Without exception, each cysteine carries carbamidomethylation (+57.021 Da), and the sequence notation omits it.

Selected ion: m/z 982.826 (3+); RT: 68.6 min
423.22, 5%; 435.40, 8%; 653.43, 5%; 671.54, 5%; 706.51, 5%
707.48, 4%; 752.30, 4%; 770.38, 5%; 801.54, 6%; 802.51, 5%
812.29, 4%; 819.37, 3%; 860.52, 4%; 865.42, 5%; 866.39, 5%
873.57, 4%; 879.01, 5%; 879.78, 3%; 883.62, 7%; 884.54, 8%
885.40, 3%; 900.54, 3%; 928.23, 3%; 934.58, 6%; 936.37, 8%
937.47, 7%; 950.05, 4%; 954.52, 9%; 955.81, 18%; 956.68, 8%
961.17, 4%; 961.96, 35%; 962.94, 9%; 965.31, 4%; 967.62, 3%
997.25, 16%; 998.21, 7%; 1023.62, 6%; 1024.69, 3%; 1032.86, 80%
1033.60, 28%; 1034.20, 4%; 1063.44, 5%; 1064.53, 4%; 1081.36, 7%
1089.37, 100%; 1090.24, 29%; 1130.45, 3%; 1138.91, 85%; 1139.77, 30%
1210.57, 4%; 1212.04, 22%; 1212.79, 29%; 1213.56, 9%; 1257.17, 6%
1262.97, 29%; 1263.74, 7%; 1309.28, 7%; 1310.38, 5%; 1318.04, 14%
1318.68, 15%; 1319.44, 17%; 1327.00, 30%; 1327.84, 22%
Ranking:
#1 FM(+15.99)QTFVLAPEGSVANKFYVHNDIFR - confident, 99%
Mods: oxidation on M2 | Molecular formula: C137H200N34O37S | Monoisotopic mass: 2945.4534 Da | Share of listed intensity explained: 55% | Source protein: Ras GTPase-activating protein-binding protein 1 (G3BP1, Q13283) | Location: 108-132 | Organism: Homo sapiens | Order not fixed by the main ion series: F1-M2, P9-K16, H20-D22, I23-R25
Peak labels:
423.22,b3
435.40,y3
752.30,b6-18
770.38,b6
801.54,y6
865.42,b7-18
866.39,b7-17
900.54,y7
954.52,b8
997.25,y17^2+
1032.86,y18^2+
1033.60,b9-18
1063.44,y8
1064.53,y8 iso1
1089.37,y19^2+
1138.91,y20^2+
1210.57,y9
1212.04,y21^2+
1262.97,y22^2+
1318.04,y23-18^2+ or y23-17^2+
1327.00,y23^2+

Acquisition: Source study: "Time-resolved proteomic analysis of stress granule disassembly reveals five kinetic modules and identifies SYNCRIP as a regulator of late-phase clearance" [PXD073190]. Source species: Homo sapiens. Sample conditions: strain: HEK293T; material: stress granule cores (cells); genotype: Halo-FLAG-G3BP1 expression; treatment: sodium arsenite stress then recovery, VL1 UV crosslinking; dose: 300 µM arsenite, 30 min; extract: anti-FLAG immunoprecipitation of G3BP1-proximal proteins. Protein digestion was performed with trypsin. The spectra come from LTQ Orbitrap, and fragmentation was by CID. Fragment m/z values are accurate only to about 0.5.